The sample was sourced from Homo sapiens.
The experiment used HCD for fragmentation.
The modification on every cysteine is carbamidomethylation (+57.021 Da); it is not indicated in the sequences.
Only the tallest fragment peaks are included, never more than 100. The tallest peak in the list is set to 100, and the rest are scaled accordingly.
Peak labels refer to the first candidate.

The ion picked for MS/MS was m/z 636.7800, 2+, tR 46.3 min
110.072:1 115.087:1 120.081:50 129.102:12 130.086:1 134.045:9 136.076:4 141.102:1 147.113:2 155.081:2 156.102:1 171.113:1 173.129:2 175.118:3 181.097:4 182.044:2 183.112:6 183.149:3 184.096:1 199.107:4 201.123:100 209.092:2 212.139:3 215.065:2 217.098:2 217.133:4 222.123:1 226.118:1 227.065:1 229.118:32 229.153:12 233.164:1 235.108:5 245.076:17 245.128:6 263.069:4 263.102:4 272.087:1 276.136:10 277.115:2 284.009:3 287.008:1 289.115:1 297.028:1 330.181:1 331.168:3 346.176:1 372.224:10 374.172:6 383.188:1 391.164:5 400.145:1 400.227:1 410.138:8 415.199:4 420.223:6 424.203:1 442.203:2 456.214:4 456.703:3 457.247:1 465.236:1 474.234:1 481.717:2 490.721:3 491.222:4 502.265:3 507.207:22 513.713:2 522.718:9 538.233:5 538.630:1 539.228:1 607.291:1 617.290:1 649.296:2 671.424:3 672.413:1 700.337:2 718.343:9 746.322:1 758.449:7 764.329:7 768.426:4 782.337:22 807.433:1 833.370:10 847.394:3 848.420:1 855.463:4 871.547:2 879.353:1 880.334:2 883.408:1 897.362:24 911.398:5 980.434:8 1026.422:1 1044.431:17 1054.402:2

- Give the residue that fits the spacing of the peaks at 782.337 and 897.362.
  A difference of 115.025 is observed; it matches aspartate (D), residue mass 115.027.

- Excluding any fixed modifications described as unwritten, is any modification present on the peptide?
  Yes (oxidation on M5).

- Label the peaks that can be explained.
  134.045 (y1), 507.207 (y4), 782.337 (y6), 897.362 (y7), 1044.431 (y8), 522.718 (y8++), 229.118 (b2), 245.076 (y2-H2O), 617.290 (y5-H2O), 718.343 (y6-CH4SO), 764.329 (y6-H2O), 833.370 (y7-CH4SO), 879.353 (y7-H2O), 880.334 (y7-NH3), 980.434 (y8-CH4SO), 1026.422 (y8-H2O), 490.721 (y8-CH4SO++), 513.713 (y8-H2O++), 201.123 (a2), 217.133 (internal-PF-CO), 235.108 (internal-FD-CO), 245.128 (internal-PF), 263.069 (internal-DM[+15.9949]), 263.102 (internal-FD), 276.136 (internal-M[+15.9949]K), 374.172 (internal-PFE), 391.164 (internal-DM[+15.9949]K), 410.138 (internal-FDM[+15.9949]), 502.265 (internal-KPFE), 538.233 (internal-FDM[+15.9949]K), 120.081 (immonium F), 491.222 (y8-CH4SO++ isotope)

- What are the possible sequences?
  DLFDM[+15.9949]KPFED, 0.90

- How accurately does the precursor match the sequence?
  The mass error is +5.8 ppm, as the calculated m/z is 636.7763.

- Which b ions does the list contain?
  b2.

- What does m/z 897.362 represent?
  Ion y7 is the peak at m/z 897.362: the last 7 residues (DMKPFED), charge 1+.